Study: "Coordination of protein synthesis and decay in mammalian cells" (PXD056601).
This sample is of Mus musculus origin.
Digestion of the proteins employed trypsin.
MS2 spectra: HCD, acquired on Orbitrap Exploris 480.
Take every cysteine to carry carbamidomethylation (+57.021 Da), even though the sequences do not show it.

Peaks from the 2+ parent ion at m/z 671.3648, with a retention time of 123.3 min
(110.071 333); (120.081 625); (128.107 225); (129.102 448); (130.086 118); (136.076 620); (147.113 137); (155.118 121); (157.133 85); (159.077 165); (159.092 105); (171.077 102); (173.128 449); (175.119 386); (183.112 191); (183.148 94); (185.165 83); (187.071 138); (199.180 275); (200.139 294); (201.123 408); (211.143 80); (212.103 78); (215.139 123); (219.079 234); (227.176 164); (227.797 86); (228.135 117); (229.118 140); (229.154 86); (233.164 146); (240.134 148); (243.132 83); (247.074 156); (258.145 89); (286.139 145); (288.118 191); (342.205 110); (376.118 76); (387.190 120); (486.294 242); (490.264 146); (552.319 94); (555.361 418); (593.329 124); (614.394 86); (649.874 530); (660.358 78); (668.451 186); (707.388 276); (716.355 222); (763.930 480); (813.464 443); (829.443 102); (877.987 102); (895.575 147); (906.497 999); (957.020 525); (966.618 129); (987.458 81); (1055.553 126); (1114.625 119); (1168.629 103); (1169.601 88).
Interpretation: DMEANLLPGLLR
Confidence in the match: good
Monoisotopic mass: 1340.7122 Da
Bonds covered: 6 of 11
Source protein: Origin recognition complex subunit 5 (Orc5, Q9WUV0)
Organism: Mus musculus
Observed mass: 1340.715 Da
Fragment matches: y1 at 175.119, a2 at 219.079, b2 at 247.074, b3 at 376.118, y5 at 555.361, y6 at 668.451, y8 at 895.575, y9 at 966.618